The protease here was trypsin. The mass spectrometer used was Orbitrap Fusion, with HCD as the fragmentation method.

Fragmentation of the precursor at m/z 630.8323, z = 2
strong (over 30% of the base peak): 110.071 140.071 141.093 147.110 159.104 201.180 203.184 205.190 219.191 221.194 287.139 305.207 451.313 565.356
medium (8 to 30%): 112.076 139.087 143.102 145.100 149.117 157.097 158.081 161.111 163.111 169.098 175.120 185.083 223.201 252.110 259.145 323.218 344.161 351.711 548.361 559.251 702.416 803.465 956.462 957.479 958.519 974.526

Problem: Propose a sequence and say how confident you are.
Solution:
1. [Acetyl]-PFGNTHNK[iTRAQ8plex] | near certain

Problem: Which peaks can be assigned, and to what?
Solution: y1 +K[iTRAQ8plex] at 451.313, y2 +N at 565.356, y3 +H at 702.416, y4 +T at 803.465, y6 +GN at 974.526, b1 +[Acetyl]-P at 140.071, b2 +F at 287.139, b3 +G at 344.161, b5 +NT at 559.251, a1 at 112.076, a2 at 259.145, immonium H at 110.071

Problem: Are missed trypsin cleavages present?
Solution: There are none.

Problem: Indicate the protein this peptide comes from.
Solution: Creatine kinase M-type (CKM, Q5XLD3), residues 2 to 9.

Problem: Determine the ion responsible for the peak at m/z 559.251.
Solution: m/z 559.251 is b5: the first 5 residues (PFGNT), charge 1+.

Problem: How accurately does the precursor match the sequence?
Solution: Calculation gives m/z 630.8355, hence an error of -5.1 ppm.